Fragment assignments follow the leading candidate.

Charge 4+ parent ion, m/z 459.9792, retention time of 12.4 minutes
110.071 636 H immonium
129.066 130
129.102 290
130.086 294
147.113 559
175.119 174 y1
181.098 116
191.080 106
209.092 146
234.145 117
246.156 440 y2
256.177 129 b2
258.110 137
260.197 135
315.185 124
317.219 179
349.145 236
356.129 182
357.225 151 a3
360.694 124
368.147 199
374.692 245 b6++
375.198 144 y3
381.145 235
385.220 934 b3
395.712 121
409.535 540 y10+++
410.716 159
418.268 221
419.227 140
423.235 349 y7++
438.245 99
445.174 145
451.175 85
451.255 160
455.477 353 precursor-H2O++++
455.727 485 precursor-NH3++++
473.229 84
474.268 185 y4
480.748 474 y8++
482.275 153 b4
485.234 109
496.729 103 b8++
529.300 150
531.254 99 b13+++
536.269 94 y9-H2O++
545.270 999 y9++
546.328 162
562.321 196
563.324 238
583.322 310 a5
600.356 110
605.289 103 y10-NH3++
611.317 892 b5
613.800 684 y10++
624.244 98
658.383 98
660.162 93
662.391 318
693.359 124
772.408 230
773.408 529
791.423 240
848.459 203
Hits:
1) RVEPEHEDNTRVEAR (99%)
Chemical formula: C74H121N27O28; Monoisotopic mass: 1835.8874 Da; Share of listed intensity explained: 54%; Bond coverage: 11 of 14; Source protein: MAG1 (MAG1, S8F4K6); Position in protein: 347-361; Organism: Toxoplasma gondii

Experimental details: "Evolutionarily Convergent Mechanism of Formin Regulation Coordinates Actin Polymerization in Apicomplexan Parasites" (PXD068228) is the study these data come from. Species: Toxoplasma gondii ME49. Sample details: strain: ME49; extract: in-gel tryptic digest. The peptides come from proteins digested with trypsin. Spectra from Orbitrap Eclipse.